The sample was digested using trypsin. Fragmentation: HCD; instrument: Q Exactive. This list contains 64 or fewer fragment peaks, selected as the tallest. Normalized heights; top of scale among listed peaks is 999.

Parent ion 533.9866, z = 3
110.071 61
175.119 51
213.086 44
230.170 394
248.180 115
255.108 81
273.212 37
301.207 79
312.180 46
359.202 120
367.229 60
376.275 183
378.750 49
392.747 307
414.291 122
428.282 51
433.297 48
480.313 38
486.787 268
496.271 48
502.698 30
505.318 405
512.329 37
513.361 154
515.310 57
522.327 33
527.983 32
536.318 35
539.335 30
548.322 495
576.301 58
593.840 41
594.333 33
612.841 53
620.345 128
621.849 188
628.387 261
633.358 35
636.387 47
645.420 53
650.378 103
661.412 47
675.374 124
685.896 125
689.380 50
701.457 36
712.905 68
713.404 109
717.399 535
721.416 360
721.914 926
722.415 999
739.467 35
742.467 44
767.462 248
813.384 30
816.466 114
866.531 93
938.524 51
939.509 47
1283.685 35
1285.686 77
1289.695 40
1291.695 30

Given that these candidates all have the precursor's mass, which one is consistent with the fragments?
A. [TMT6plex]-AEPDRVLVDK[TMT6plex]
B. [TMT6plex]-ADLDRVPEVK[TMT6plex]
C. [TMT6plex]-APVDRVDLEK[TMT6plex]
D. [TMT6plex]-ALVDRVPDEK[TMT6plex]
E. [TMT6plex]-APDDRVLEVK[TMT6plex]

Select D ([TMT6plex]-ALVDRVPDEK[TMT6plex]).

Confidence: 0.99
Peaks accounted for: 213.086 (internal PD); 230.170 (whole tag); 273.212 (a1); 301.207 (b1); 359.202 (y4++); 376.275 (y1); 392.747 (b5++); 414.291 (b2); 486.787 (y6++); 505.318 (y2); 513.361 (b3); 527.983 (parent-H2O+++); 548.322 (b8++); 593.840 (y8++); 612.841 (b9++); 620.345 (y3); 628.387 (b4); 650.378 (y9++); 717.399 (y4); 767.462 (b5-NH3); 816.466 (y5); 866.531 (b6-NH3)